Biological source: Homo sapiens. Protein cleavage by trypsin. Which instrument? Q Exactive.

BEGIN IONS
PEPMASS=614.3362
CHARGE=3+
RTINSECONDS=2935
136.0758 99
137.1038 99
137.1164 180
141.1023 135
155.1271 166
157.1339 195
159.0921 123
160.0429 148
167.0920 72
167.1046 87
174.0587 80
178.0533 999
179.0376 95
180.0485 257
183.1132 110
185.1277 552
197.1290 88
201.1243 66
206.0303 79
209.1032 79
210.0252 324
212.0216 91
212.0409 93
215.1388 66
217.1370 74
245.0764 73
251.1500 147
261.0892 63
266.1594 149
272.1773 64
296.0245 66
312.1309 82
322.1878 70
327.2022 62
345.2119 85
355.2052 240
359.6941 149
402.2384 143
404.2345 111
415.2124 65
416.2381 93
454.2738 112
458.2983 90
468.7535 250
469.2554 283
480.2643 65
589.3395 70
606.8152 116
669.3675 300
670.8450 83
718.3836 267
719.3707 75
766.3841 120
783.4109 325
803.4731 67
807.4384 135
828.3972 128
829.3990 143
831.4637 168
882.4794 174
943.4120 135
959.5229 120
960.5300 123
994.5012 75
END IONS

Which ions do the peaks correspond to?
* 155.1271 = y1+ +K(+8)
* 355.2052 = y3+ +AE
* 454.2738 = y4+ +V
* 669.3675 = y7+ +GGT
* 783.4109 = y8+ +N
* 882.4794 = y9+ +V
* 345.2119 = b3+ +K(+8)AH
* 458.2983 = b4+ +L
* 589.3395 = b5+ +M
* 718.3836 = b6+ +E
* 359.6941 = b6++
* 831.4637 = b7+ +I
* 416.2381 = b7++
* 959.5229 = b8+ +Q
* 480.2643 = b8++
* 137.1164 = y1-H2O+
* 266.1594 = y2-H2O+
* 766.3841 = y8-NH3+
* 327.2022 = b3-H2O+
* 606.8152 = b11-NH3++
* 803.4731 = a7+
* 322.1878 = int AHL
* 960.5300 = b8+ iso1

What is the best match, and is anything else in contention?
- K(+8)AHLMEIQVNGGTVAEK(+8) (confidence 0.99)